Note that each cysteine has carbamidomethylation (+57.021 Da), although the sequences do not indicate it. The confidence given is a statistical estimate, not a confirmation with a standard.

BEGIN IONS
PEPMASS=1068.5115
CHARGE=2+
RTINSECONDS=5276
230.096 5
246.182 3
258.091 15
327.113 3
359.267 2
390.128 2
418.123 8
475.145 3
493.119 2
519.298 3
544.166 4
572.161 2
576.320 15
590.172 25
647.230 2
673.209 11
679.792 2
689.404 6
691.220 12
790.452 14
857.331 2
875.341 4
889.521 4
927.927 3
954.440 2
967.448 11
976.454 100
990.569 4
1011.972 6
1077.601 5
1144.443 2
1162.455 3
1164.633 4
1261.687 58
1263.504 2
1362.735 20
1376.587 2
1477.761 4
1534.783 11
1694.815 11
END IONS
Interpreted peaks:
- int PC-CO, 230.096
- y2, 246.182
- int PC, 258.091
- y3, 359.267
- int PCC, 418.123
- int PCCG, 475.145
- int CCGD, 493.119
- y4, 519.298
- y5, 576.320
- int PCCGD, 590.172
- y6, 689.404
- int PCCGDT, 691.220
- y7, 790.452
- b8-H2O, 857.331
- b8, 875.341
- y8, 889.521
- y17++, 927.927
- y18-H2O++, 967.448
- y18++, 976.454
- y9, 990.569
- y19++, 1011.972
- y10, 1077.601
- y11, 1164.633
- y12, 1261.687
- y13, 1362.735
- y14, 1477.761
- y15, 1534.783
- y16, 1694.815
Top candidate: LAPCCGDTPSSTVTLGCLVK
Confidence: confident
Elemental formula: C88H150N24O31S3
Calculated mass: 2135.0061 Da
Mass error: +1.1 ppm
Matched intensity: 91%
Bond coverage: 18 of 19
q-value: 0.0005
Observed mass: 2135.008 Da

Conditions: Organism of origin: Homo sapiens. Sample details: method: Orbitrap Fusion Lumos, trypsin digest, EThcD. The enzyme used for digestion was trypsin. Precursors were fragmented using HCD.